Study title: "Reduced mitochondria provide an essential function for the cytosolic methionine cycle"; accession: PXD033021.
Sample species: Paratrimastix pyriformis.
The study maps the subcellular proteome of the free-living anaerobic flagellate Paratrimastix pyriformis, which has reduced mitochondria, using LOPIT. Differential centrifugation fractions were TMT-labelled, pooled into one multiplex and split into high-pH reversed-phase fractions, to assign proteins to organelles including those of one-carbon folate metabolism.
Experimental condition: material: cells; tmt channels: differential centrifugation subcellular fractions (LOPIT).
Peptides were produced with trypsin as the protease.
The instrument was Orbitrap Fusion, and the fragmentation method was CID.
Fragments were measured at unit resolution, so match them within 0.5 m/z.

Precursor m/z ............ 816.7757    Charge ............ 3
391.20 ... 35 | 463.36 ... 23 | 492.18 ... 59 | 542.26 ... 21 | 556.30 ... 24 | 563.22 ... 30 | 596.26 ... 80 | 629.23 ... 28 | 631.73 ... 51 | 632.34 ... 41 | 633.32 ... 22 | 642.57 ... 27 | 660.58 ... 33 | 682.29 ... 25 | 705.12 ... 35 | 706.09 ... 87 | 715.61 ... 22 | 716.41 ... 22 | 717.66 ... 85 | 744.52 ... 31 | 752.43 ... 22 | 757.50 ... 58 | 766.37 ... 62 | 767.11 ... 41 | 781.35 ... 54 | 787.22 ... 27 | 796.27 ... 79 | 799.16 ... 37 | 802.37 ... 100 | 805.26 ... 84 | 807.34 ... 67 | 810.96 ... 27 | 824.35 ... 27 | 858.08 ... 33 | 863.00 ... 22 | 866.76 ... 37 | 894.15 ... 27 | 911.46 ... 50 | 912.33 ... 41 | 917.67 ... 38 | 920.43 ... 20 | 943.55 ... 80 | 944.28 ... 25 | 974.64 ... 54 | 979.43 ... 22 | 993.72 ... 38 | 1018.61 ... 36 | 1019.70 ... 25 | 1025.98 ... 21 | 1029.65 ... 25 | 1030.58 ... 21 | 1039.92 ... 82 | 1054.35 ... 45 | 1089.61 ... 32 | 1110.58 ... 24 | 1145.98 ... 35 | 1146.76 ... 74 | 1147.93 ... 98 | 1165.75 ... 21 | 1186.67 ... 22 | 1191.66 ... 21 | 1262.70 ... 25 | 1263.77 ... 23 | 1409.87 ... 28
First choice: [+229.1629]-ISLRPGEEATFTVTGTGMVPR
Confidence: 90%
Elemental formula: C104[13C]4H179N28[15N]O33S
Theoretical neutral mass: 2447.3045 Da
Error: +0.3 ppm
Organism: Paratrimastix pyriformis
Measured neutral mass: 2447.305 Da
Matched peaks: 492.18 b7++, 642.57 b10++ or y6-H2O, 660.58 y6, 717.66 y7, 766.37 b12++, 810.96 p-H2O+++, 866.76 b14++, 917.67 y9, 1018.61 y10, 1019.70 y10 iso1, 1039.92 b18++, 1165.75 y11